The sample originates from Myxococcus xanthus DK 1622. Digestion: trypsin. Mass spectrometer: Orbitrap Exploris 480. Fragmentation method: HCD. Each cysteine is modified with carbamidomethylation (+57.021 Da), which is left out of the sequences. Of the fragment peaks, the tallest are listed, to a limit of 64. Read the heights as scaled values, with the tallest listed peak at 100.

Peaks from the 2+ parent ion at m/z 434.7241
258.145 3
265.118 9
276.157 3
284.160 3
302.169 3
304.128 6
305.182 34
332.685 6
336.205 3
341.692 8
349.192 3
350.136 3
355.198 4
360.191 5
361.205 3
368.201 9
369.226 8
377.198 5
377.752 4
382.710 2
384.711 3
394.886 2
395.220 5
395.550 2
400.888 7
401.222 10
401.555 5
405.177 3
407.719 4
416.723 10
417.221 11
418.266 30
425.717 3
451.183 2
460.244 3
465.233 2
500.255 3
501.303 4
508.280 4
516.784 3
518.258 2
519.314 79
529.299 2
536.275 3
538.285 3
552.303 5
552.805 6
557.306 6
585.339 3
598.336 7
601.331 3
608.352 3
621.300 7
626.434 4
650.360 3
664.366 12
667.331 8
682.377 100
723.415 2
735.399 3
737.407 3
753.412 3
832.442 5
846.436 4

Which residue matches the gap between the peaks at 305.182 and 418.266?
Peak-to-peak difference 113.084; matches leucine or isoleucine (L/I), residue mass 113.084.

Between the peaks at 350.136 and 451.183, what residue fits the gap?
Gap 101.047: threonine (T), residue mass 101.048.

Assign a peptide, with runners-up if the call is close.
DAYTLSAK
Confidence: 99%

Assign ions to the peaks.
265.118 -> int YT, 284.160 -> int TLS-18, 302.169 -> int TLS, 305.182 -> y3, 332.685 -> y6-18^2+, 341.692 -> y6^2+, 350.136 -> b3, 368.201 -> y7-18^2+, 418.266 -> y4, 425.717 -> precursor-18^2+, 451.183 -> b4, 465.233 -> int YTLS, 501.303 -> y5-18, 519.314 -> y5, 664.366 -> y6-18, 682.377 -> y6, 735.399 -> y7-18, 753.412 -> y7

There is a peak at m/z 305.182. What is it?
Ion y3 is the peak at m/z 305.182: the last 3 residues (SAK), charge 1+.

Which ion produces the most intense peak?
The ion y6 accounts for m/z 682.377: the last 6 residues (YTLSAK), charge 1+.

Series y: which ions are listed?
y3, y4, y5, y6 and y7.

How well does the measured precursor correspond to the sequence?
The theoretical value, m/z 434.7242, yields a relative error of -0.2 ppm.